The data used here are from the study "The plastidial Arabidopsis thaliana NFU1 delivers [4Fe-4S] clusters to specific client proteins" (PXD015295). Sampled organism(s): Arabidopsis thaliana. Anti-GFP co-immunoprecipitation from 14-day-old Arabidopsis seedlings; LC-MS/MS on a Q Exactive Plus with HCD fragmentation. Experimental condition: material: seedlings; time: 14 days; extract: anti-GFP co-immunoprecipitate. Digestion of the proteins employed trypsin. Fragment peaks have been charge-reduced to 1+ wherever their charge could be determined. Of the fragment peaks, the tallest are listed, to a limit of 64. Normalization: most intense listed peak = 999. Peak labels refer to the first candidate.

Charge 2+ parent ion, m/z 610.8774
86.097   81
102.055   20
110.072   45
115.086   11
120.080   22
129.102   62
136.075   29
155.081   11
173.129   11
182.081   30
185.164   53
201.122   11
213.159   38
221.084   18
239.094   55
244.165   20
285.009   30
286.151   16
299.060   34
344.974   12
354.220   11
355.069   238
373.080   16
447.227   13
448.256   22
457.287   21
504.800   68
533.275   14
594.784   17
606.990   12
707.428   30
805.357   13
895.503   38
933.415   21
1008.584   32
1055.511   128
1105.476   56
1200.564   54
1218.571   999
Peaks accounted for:
86.097: immonium L/I
110.072: immonium H
129.102: y1-18
185.164: a2
213.159: b2
244.165: y2
354.220: y6^2
448.256: y8^2
457.287: y4
504.800: y9^2
707.428: y6
895.503: y8
1008.584: y9
Shortlist: {"VILSTHLGRPK": "very high"}
Molecular formula: C55H97N17O14; Error: +0.1 ppm; Backbone bonds with an ion: 5 of 10; Precursor neutral mass: 1219.740 Da; Order taken from the database: V1-I2, S4-T5, H6-L7, G8-R9, P10-K11